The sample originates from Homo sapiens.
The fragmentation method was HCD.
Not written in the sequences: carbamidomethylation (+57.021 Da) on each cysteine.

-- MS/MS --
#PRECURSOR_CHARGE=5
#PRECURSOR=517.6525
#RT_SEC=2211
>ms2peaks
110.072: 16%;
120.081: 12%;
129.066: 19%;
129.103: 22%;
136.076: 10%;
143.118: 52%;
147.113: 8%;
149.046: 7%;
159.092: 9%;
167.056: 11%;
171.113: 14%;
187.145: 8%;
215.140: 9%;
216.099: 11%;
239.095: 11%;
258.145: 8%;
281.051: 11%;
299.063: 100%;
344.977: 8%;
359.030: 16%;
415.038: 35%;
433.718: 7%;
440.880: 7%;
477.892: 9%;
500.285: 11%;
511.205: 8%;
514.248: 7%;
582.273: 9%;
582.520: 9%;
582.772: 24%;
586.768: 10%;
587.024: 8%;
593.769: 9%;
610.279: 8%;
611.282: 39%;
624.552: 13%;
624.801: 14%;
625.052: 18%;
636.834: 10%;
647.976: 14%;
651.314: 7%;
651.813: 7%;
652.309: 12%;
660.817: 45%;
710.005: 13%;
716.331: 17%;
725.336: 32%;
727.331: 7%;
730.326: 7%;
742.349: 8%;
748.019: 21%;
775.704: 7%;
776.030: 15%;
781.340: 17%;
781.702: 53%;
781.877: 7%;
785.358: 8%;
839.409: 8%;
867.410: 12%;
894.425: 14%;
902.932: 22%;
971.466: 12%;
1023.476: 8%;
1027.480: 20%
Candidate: AGLTNWHAGN(+0.98)IEVGHGMICKAYAI (confidence 0.90)
Intensity explained: 25%; Bonds covered: 8 of 23; From protein: Histone-lysine N-methyltransferase SMYD1 (SMYD1, Q8NB12); Position in protein: 399-422; Observed mass: 2583.226 Da
Peak labels:
867.410	y16^2
902.932	y17^2
971.466	y18^2
647.976	y18^3
710.005	y19^3
748.019	y20^3
781.702	y21^3
129.066	b2
1023.476	b10
651.813	y12-17^2
716.331	y13-17^2
894.425	y17-17^2
514.248	p-17^5
110.072	Imm-H
136.076	Imm-Y
159.092	Imm-W